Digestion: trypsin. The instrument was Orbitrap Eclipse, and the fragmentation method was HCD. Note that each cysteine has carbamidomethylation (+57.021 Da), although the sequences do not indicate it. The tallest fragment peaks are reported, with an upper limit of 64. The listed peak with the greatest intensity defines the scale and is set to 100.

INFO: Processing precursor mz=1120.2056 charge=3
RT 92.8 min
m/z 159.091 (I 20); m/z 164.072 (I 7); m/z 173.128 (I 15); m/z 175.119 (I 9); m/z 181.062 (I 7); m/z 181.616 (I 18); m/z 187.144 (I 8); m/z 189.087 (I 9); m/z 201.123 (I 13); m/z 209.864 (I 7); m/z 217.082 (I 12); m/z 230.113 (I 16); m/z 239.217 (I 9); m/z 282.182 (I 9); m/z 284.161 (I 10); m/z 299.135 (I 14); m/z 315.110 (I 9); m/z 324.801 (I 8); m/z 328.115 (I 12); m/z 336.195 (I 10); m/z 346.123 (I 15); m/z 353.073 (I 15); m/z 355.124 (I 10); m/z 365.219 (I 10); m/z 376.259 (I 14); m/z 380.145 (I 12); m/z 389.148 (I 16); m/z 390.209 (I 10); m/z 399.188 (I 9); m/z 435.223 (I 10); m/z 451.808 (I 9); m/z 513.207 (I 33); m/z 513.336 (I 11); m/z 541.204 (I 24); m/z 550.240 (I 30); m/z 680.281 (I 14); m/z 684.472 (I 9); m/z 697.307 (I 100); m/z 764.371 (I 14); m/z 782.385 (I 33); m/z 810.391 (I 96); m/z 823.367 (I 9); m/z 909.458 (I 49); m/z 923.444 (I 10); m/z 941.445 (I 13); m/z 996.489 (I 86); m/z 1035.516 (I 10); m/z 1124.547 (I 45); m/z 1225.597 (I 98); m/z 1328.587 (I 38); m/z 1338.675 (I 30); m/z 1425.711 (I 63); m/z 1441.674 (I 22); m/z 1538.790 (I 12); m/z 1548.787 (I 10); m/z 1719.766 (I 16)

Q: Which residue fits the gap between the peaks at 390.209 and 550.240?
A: The gap amounts to 160.031; the matching residue is cysteine (C) with carbamidomethylation at residue mass 160.031.

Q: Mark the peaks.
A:
175.119 → y1 +R
390.209 → y3 +NT
550.240 → y4 +C
697.307 → y5 +F
810.391 → y6 +I
909.458 → y7 +V
996.489 → y8 +S
1124.547 → y9 +Q
1225.597 → y10 +T
1338.675 → y11 +I
1425.711 → y12 +S
1538.790 → y13 +L
355.124 → b3 +(pyro)-QEN
541.204 → b4 +W
782.385 → b6 +KL
1328.587 → b11
1441.674 → b12 +L
1719.766 → b14 +YD
680.281 → y5-NH3
764.371 → b6-H2O
1035.516 → b9-H2O
513.207 → a4
173.128 → int. LS-CO
189.087 → int. DT-CO
201.123 → int. LS
217.082 → int. DT
230.113 → int. TQ
380.145 → int. YDT
389.148 → int. LCD
159.091 → imm. W

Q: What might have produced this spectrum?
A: (pyro)-QENWKLGTLCDLYDTLSITQSVIFCNTR (prob. 99%)

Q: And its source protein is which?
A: Eukaryotic initiation factor 4A (eIF4A, Q02748), residues 252 to 279; it is shared, with other genes numbering 1.